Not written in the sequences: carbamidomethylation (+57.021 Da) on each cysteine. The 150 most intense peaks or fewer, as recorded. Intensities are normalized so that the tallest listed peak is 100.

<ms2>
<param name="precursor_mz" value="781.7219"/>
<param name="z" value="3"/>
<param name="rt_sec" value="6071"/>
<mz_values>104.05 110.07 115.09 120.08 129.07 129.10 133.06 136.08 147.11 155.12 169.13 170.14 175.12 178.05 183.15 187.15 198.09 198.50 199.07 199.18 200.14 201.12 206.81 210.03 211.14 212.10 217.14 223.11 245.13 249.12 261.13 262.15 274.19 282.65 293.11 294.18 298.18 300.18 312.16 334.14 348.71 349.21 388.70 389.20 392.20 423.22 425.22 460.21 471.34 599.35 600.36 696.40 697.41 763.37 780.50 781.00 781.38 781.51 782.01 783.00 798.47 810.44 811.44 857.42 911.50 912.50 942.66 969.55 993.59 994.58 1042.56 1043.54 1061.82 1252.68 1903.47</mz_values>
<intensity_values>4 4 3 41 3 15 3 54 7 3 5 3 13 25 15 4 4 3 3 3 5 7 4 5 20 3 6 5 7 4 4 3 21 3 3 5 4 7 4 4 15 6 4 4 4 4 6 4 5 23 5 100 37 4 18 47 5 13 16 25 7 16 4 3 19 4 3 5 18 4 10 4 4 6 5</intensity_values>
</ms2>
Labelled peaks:
- y1, 175.12
- y2, 274.19
- y5, 599.35
- y5 2+, 300.18
- y6, 696.40
- y6 2+, 348.71
- y7, 810.44
- y8, 911.50
- y11, 1252.68
- a2, 223.11
- PI-CO internal, 183.15
- PI internal, 211.14
- NP internal, 212.10
- PF-CO internal, 217.14
- PF internal, 245.13
- YP internal, 261.13
- PPV internal, 294.18
- PFF internal, 392.20
- PPVE internal, 423.22
- M immonium, 104.05
- F immonium, 120.08
- Y immonium, 136.08
- y6 2+ 13C, 349.21
- y5 13C, 600.36
- y6 13C, 697.41
- y7 13C, 811.44
- y8 13C, 912.50
Possible peptides: {"YSYPFFGSAAPIMTNPPVEVR": "high, 90%"}
Modified residues: none | Formula: C110H159N25O30S | Theoretical neutral mass: 2342.1405 Da | Intensity explained: 57% | Species: Homo sapiens | Observed mass: 2342.144 Da

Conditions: Organism: Homo sapiens. Experimental condition: material: purified centrosomes; extract: centrosome fraction; method: nanoLC-MS/MS, Q Exactive. Enzyme: trypsin. The fragmentation method was HCD.